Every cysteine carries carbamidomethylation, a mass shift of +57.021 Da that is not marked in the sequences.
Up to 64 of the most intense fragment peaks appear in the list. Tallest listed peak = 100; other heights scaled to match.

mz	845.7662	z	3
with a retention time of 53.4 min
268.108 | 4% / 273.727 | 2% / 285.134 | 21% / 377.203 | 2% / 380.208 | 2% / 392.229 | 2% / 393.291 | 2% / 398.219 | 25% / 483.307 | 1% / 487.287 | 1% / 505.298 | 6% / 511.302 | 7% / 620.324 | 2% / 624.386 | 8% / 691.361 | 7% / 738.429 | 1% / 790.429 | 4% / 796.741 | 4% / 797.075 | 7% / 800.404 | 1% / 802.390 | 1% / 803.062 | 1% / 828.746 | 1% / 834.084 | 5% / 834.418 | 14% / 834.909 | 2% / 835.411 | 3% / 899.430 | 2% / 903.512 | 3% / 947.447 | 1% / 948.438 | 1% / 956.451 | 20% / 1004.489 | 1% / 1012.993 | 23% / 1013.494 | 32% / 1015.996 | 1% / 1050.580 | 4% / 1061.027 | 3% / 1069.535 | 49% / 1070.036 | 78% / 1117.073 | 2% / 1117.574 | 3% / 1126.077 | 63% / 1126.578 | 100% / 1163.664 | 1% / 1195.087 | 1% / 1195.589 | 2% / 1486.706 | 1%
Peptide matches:
  FHIIINEECSEIFLVADKTEK (0.99)
Modifications: only the fixed ones
Formula: C114H179N27O36S
Calculated mass: 2534.2727 Da
Precursor mass error: +1.6 ppm
Intensity explained: 94%
Bonds covered: 16 of 20
From protein: Major urinary protein 20 (Mup20, Q5FW60)
Position in protein: 75-95
Species: Mus musculus
Observed mass: 2534.277 Da
Fragment ions:
377.203 → y3
505.298 → y4
620.324 → y5
691.361 → y6
790.429 → y7
903.512 → y8
1050.580 → y9
1163.664 → y10
834.909 → y14++
899.430 → y15++
956.451 → y16++
1012.993 → y17++
1069.535 → y18++
1126.077 → y19++
796.741 → y20+++
285.134 → b2
398.219 → b3
511.302 → b4
624.386 → b5
738.429 → b6
1015.996 → b17++
1195.087 → b20++
487.287 → y4-H2O
947.447 → y16-H2O++
1004.489 → y17-NH3++
1061.027 → y18-NH3++
1117.073 → y19-H2O++
1117.574 → y19-NH3++
380.208 → b3-H2O
483.307 → a4
797.075 → y20+++ isotope
835.411 → y14++ isotope
1013.494 → y17++ isotope
1070.036 → y18++ isotope
1126.578 → y19++ isotope
1195.589 → b20++ isotope

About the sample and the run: Sample origin: Mus musculus. Urinary exosomes from five humanized sickle cell disease (Townes) mice were compared at 2 months (no albuminuria) and 4 months (albuminuria) of age. The aim was to find proteins whose excretion rises with albuminuria as candidate biomarkers of sickle nephropathy. Each sample was run in triplicate with label-free quantitation. Sample details: genotype: humanized sickle cell disease (Townes); material: urinary exosomes. Proteolysis was carried out with trypsin. These are CID spectra acquired on LTQ Orbitrap.